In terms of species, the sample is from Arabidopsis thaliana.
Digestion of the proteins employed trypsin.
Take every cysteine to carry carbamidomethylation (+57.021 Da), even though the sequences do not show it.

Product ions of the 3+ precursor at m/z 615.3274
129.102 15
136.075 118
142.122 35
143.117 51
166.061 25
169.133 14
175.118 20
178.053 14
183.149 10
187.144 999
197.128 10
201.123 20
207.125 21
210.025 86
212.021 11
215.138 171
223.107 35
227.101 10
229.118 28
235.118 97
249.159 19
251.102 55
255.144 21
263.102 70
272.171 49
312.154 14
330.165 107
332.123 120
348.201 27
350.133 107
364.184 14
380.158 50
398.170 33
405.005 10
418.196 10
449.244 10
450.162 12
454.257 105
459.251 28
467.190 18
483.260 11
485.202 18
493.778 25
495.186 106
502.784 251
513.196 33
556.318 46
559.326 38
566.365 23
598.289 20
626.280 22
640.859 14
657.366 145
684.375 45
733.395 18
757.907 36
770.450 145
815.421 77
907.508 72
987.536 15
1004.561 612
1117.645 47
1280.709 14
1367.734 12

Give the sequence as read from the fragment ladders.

With m/z 615.3274 and charge 3+, the precursor has a neutral mass of 1842.960 Da.

y fragments, read from the C-terminus, starting with one water and one proton (19.018):
y1 175.118: +156.100 = R
y2 272.171: +97.053 = P
y? 556.318: +284.147 = tentatively F + H, or Q + R, order unknown
y? 657.366: +101.048 = T
y? 770.450: +113.084 = L/I
y? 907.508: +137.058 = H
y? 1004.561: +97.053 = P
y? 1117.645: +113.084 = L/I
y? 1280.709: +163.064 = Y
y? 1367.734: +87.025 = S
Beyond the last y ion, up to the whole peptide (MH+): 476.23 = an unread stretch

b series read N-terminus first; origin at a proton (1.007):
b2 215.138: +214.131 = tentatively L/I + T, order unknown
b3 330.165: +115.027 = D

b 330.165 plus y 1367.734 differs from the neutral mass plus two protons by 147.08 = F

That gives {214.131}DFSYLPHLT{284.147}PR; these steps do not settle the rest. Any L could be I.

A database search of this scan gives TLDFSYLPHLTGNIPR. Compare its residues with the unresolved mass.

214.131 = TL (calculated 214.132)
284.147 = GNI (calculated 284.148)
Peptide mass: 1842.963 Da (calculated).

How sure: firm
Labelled peaks: y(1) 175.12, y(2) 272.17, y(5) 556.32, y(6) 657.37, y(7) 770.45, y(8) 907.51, y(8)++ 454.26, y(9) 1004.56, y(9)++ 502.78, y(10) 1117.65, y(10)++ 559.33, y(11) 1280.71, y(11)++ 640.86, y(12) 1367.73, y(12)++ 684.38, y(13)++ 757.91, y(14)++ 815.42, b(2) 215.14, b(3) 330.17, y(2)-NH3 255.14, y(9)-NH3 987.54, y(9)-H2O++ 493.78, b(2)-H2O 197.13, b(3)-H2O 312.15, a(2) 187.14, LD-CO internal 201.12, PH-CO internal 207.13, SY-CO internal 223.11, LD internal 229.12, PH internal 235.12, SY internal 251.10, DF internal 263.10, DFS-H2O internal 332.12, LPH internal 348.20, DFS internal 350.13, SYL internal 364.18, FSY-H2O internal 380.16, FSY internal 398.17, DFSY internal 513.20, imm. Y 136.08